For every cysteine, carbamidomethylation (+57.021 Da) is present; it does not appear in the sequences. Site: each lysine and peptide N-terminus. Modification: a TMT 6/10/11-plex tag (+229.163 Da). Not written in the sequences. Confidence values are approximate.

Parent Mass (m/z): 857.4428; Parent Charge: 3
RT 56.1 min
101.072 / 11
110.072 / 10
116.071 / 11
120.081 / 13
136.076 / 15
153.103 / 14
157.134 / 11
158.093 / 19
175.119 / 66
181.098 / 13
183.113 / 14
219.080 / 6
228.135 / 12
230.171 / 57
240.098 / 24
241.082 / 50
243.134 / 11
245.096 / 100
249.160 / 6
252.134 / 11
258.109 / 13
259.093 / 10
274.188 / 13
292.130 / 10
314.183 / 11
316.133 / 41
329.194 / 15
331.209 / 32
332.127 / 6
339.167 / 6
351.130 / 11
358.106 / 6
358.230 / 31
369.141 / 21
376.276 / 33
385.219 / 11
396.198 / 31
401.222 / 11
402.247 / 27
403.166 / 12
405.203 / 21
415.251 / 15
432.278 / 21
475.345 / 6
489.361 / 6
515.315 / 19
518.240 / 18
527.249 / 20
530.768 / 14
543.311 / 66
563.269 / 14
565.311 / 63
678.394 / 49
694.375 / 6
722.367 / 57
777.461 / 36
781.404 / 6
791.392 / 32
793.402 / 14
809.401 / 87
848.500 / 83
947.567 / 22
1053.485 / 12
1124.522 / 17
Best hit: unknown
Observed mass: 2569.307 Da

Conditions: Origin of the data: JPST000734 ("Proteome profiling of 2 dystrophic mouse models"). Taxon: Mus musculus. Sample conditions: strain: C57BL/6 background; material: tibialis anterior muscle; health: mixed: healthy and Duchenne muscular dystrophy models; time: 80 weeks of age; multiplexed genotypes: wild type, mdx, mdx52 (3 mice each); fraction: IEF fraction 54. Enzymatic digestion was performed using trypsin. The instrument in this experiment was Q Exactive; ions were fragmented by HCD.